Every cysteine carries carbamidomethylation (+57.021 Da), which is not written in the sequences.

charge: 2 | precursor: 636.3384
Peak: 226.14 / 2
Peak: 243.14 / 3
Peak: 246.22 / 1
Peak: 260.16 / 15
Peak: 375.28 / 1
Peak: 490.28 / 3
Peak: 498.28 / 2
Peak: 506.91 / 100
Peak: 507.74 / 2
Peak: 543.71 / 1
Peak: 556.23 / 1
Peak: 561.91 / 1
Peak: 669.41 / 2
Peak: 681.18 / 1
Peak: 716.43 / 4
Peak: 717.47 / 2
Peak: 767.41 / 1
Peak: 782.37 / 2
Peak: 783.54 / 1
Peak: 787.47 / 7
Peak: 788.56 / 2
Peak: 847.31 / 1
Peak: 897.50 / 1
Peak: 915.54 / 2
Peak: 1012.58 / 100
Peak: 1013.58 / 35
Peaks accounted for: 246.22 y2 +VK, 375.28 y3 +E, 490.28 y4 +D, 716.43 y6 +II, 787.47 y7 +A, 1012.58 y9 +PQ, 506.91 y9²⁺, 260.16 b2 +MQ, 669.41 b6, 243.14 b2-NH3, 717.47 y6+i, 788.56 y7+i, 1013.58 y9+i
Proposed peptides:
1. MQPQAIIDEVK: 99%
Elemental formula: C55H94N14O18S; Monoisotopic mass: 1270.6591 Da; Error: +2.5 ppm; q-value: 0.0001

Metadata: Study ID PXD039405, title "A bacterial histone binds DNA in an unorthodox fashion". The protease here was trypsin. Spectra were acquired by CID fragmentation. MS2 resolution: low (0.5 m/z tolerance).